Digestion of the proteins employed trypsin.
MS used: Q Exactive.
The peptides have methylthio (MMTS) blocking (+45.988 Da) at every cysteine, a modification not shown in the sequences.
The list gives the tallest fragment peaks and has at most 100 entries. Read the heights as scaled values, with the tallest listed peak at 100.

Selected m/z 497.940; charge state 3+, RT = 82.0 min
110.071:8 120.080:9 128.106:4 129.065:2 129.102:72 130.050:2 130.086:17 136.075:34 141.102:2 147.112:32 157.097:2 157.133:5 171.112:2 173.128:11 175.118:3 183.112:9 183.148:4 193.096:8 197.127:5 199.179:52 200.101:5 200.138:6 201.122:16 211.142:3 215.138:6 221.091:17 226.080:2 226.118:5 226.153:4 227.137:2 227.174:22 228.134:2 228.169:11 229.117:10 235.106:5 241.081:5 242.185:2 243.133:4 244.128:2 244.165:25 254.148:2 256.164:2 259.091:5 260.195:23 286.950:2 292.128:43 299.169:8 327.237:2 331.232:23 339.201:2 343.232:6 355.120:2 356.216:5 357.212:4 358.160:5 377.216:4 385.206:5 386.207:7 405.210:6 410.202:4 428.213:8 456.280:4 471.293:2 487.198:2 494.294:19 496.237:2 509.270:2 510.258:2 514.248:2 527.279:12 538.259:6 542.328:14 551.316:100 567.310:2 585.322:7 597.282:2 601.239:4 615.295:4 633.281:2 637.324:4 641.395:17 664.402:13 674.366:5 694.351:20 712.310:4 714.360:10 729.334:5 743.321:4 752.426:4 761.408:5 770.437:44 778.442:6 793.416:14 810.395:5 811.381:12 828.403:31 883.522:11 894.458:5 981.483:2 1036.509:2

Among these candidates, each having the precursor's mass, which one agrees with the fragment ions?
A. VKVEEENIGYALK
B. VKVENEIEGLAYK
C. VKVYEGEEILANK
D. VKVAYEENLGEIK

Option A: VKVEEENIGYALK. The b and y ion matches total 13 for A, 6 for B, 3 for C and 4 for D.

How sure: confident
Fragment ions: 147.112 = y1, 260.195 = y2, 331.232 = y3, 494.294 = y4, 551.316 = y5, 664.402 = y6, 778.442 = y7, 228.169 = b2, 327.237 = b3, 456.280 = b4, 585.322 = b5, 714.360 = b6, 828.403 = b7, 129.102 = y1-H2O, 130.086 = y1-NH3, 242.185 = y2-H2O, 761.408 = y7-NH3, 510.258 = y9-NH3^2+, 211.142 = b2-NH3, 567.310 = b5-H2O, 810.395 = b7-H2O, 811.381 = b7-NH3, 981.483 = b9-NH3, 292.128 = internal GYA, 339.201 = internal KVE-H2O, 357.212 = internal KVE, 358.160 = internal VEE, 405.210 = internal IGYA, 487.198 = internal VEEE, 136.075 = immonium Y